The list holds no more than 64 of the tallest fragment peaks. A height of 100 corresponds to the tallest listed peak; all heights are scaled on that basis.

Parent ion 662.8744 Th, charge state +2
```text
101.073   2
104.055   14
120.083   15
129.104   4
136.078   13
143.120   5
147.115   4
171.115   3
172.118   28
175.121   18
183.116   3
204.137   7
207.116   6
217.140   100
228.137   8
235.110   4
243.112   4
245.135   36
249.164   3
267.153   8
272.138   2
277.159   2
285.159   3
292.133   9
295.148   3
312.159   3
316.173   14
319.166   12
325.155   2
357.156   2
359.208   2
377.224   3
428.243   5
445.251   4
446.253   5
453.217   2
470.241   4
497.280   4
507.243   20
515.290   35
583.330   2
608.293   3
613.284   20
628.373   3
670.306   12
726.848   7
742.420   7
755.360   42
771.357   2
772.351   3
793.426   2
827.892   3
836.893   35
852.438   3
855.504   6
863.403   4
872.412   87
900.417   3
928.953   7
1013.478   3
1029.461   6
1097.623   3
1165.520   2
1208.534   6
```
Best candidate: LNNQLNIPVDGK
ID confidence: 99%
Calculated monoisotopic mass: 1323.7147 Da; Precursor mass error: +14.8 ppm; Backbone bonds with an ion: 8 of 11; Order not shown by the fragments: L1-N2, N3-Q4, P8-V9
Interpreted peaks: 147.115 y1 +K | 204.137 y2 +G | 319.166 y3 +D | 515.290 y5 +PV | 628.373 y6 +I | 742.420 y7 +N | 855.504 y8 +L | 228.137 b2 +LN | 470.241 b4 +NQ | 583.330 b5 +L | 129.104 y1-H2O | 497.280 y5-H2O | 325.155 b3-NH3 | 453.217 b4-NH3 | 793.426 b7-NH3 | 101.073 imm. Q

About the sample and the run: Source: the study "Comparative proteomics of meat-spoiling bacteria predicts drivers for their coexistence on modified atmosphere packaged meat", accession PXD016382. Conditions of this sample: material: bacterial cells; medium: meat simulation medium; time: exponential growth phase. Proteolysis: trypsin. Acquisition: HCD on Q Exactive HF-X.